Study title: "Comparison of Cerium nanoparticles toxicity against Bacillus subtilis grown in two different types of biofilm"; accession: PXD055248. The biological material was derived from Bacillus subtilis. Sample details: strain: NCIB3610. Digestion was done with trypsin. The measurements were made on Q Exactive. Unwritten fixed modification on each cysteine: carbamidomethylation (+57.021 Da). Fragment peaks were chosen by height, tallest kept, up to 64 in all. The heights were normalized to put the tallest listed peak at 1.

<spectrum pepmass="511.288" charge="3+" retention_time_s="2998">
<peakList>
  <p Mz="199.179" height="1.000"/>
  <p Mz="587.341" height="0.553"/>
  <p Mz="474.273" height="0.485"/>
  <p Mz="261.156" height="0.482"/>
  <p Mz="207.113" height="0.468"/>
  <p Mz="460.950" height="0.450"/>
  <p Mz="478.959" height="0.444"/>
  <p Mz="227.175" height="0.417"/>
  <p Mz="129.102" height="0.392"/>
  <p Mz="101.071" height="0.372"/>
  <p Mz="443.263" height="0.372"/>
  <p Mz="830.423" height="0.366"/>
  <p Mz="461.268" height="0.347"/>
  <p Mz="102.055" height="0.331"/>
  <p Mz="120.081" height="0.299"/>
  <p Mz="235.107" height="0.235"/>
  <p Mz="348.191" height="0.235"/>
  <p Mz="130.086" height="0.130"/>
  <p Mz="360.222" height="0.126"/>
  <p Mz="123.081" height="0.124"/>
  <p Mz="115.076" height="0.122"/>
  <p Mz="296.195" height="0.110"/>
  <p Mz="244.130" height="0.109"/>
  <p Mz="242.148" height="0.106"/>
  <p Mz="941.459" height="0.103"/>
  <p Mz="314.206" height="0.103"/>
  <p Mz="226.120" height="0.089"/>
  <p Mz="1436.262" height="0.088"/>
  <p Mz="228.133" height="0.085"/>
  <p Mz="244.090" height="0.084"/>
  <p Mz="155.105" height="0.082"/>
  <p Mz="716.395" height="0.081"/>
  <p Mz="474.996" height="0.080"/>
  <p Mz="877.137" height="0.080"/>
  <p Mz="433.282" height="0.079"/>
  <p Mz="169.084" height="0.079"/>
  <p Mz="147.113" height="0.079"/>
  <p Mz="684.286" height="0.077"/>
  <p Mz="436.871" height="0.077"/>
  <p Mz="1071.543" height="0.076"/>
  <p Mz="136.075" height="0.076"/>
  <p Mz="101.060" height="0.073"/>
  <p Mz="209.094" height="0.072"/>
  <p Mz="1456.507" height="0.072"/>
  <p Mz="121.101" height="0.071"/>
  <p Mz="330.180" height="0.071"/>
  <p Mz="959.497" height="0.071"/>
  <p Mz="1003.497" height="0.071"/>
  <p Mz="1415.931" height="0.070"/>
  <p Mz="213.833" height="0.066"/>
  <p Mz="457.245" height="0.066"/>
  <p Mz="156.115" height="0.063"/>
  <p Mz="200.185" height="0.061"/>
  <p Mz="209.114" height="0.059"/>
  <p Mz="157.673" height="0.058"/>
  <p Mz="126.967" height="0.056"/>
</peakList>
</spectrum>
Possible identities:
#1 LISFLQNELNVNK (very strong)
Elemental formula: C69H114N18O21; Calculated monoisotopic mass: 1530.8406 Da; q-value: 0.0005; Protein: Isocitrate dehydrogenase [NADP] (icd, P39126); Species: Bacillus subtilis; Neutral mass: 1530.842 Da
Fragment annotation: 101.071 immonium Q, 102.055 immonium E, 120.081 immonium F, 129.102 y1-H2O, 130.086 y1-NH3, 147.113 y1, 199.179 a2, 207.113 int. SF-CO, 227.175 b2, 228.133 int. LN, 235.107 int. SF, 242.148 int. LQ, 244.090 int. NE, 244.130 y2-NH3, 261.156 y2, 296.195 b3-H2O, 314.206 b3, 330.180 int. ISF-H2O, 348.191 int. ISF, 360.222 y3, 433.282 a4, 443.263 b4-H2O, 457.245 y4-NH3, 461.268 b4, 474.273 y4, 587.341 y5, 716.395 y6, 830.423 y7, 941.459 y8-NH3